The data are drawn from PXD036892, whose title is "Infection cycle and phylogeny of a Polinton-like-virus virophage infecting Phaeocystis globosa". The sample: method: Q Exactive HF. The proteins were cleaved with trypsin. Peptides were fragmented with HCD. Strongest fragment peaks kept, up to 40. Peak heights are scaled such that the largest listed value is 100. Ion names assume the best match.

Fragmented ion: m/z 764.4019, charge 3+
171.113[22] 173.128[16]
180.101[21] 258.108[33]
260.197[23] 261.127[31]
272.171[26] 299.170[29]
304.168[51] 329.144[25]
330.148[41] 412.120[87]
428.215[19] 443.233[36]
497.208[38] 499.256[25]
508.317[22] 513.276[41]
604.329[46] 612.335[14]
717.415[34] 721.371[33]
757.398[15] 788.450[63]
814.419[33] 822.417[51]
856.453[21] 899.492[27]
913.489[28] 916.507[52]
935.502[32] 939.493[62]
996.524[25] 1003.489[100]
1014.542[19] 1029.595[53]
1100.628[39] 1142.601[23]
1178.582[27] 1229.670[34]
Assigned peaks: [(822.417, "y8+"), (513.276, "b4+"), (814.419, "b7+"), (721.371, "y7+"), (935.502, "y9+"), (913.489, "b8+"), (1178.582, "y11+"), (499.256, "b9-NH3++"), (996.524, "b9-H2O+"), (1014.542, "b9+"), (757.398, "b6+")]
Call: NRLEPFGVTVNELTGDSTLTK (prob. 90%)
Elemental formula: C99H163N27O35 | Theoretical neutral mass: 2290.1805 Da | Share of listed intensity explained: 23% | Backbone bonds with an ion: 9 of 20 | Observed mass: 2290.184 Da